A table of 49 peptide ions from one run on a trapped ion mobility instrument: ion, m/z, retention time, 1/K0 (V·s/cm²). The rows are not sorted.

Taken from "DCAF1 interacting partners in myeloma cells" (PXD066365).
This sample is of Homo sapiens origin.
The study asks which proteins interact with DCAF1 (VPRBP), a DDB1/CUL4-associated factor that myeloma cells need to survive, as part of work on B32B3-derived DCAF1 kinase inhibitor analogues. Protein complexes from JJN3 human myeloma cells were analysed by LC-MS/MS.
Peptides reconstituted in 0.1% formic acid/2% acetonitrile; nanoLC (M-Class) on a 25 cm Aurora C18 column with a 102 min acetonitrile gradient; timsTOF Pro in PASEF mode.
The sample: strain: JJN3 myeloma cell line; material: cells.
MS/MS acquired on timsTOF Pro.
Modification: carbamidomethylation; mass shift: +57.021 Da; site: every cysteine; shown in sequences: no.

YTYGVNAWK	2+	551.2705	59.4	0.855
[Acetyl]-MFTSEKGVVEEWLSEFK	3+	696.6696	115.8	0.922
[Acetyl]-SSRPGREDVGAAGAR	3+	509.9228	31.3	0.791
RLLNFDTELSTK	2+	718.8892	69.9	0.989
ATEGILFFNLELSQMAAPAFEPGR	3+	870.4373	114.6	1.048
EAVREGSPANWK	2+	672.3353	37.4	0.919
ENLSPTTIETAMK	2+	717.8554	73.1	0.950
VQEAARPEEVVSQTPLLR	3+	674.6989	69.7	0.838
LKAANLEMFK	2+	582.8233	59.3	0.918
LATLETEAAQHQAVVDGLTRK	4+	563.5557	66.5	0.815
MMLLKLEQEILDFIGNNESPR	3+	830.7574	118.2	1.047
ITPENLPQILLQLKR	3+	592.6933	98.6	0.860
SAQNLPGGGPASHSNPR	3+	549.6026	32.4	0.772
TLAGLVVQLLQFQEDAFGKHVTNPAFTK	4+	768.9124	114.2	0.971
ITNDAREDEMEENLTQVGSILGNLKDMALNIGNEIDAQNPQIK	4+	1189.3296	118.3	1.302
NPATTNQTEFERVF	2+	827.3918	75.6	1.012
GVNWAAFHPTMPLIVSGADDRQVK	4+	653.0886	93.3	0.948
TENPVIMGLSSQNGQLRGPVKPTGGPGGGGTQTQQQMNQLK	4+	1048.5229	78.7	1.008
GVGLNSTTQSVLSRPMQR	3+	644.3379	63.7	0.894
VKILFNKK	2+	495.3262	32.1	0.821
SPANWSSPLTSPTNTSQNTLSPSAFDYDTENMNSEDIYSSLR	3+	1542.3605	104.7	1.231
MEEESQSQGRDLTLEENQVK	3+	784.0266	52.0	0.910
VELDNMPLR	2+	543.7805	65.4	0.846
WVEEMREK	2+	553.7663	37.4	0.864
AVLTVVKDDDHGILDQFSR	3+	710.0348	84.0	0.916
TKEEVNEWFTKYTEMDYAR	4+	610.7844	86.5	0.807
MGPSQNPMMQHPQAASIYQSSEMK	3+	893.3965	69.1	0.962
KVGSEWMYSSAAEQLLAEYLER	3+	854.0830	109.7	0.934
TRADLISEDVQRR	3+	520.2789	40.4	0.814
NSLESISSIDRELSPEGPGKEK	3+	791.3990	72.5	0.951
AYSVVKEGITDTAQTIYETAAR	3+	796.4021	92.1	0.933
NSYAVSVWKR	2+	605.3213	48.8	0.919
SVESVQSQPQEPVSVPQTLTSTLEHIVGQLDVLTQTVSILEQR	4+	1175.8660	119.1	1.076
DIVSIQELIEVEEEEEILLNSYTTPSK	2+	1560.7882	118.7	1.462
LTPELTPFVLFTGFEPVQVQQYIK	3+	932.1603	117.8	1.010
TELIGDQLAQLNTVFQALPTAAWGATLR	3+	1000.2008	117.6	1.174
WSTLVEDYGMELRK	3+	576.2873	83.4	0.821
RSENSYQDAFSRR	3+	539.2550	36.2	0.807
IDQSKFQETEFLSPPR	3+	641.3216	74.4	0.833
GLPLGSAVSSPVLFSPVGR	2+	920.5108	99.4	1.107
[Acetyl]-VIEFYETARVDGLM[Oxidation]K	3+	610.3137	72.2	0.850
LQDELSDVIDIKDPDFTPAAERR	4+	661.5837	89.9	0.925
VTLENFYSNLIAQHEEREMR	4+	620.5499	90.7	0.860
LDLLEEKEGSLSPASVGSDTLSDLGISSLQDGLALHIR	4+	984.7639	109.1	1.074
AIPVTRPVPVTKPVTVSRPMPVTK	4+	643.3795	59.7	0.921
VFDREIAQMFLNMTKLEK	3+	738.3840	105.2	0.969
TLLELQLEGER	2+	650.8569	81.6	0.922
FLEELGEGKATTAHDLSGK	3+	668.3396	61.5	0.913
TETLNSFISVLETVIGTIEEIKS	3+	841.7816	119.3	1.051